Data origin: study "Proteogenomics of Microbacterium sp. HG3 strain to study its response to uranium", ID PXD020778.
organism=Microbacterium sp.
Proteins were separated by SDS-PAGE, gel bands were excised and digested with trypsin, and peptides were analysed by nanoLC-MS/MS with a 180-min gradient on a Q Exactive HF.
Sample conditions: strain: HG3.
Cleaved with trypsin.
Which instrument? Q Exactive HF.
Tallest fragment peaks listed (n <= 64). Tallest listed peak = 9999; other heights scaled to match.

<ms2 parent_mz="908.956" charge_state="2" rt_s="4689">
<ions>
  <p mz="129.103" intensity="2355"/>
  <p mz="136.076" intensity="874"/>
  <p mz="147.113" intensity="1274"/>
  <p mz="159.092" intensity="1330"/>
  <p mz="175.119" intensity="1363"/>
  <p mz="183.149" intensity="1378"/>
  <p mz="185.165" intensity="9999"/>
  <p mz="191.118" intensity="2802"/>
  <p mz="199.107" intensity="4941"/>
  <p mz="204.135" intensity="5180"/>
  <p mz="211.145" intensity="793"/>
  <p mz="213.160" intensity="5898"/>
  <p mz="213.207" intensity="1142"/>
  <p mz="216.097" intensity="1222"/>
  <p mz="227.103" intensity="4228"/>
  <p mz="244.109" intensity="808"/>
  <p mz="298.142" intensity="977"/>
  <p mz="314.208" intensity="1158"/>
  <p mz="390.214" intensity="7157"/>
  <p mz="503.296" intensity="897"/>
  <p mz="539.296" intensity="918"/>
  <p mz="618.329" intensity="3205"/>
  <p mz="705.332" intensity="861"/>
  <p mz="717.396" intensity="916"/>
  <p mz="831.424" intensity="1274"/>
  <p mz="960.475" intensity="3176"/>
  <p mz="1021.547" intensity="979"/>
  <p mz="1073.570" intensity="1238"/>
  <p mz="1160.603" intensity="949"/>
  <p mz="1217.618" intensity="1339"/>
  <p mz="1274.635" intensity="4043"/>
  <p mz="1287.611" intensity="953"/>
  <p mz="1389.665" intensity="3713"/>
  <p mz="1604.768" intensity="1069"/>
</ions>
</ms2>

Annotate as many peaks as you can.
129.103  y1-H2O
147.113  y1
159.092  imm W
185.165  a2
204.135  y2
213.160  b2
216.097  int TN
244.109  int WG
314.208  b3
390.214  y3
503.296  y4
618.329  y5
717.396  y6
831.424  y7
960.475  y8
1073.570  y9
1160.603  y10
1217.618  y11
1274.635  y12
1389.665  y13
1604.768  y15

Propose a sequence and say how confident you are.
VITNDGGSIENVDIWGK - 0.99

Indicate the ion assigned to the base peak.
At m/z 185.165: a2, corresponding to the first 2 residues (VI), charge 1+, minus CO.

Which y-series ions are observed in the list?
y1, y2, y3, y4, y5, y6, y7, y8, y9, y10, y11, y12, y13 and y15.

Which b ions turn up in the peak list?
b2 and b3.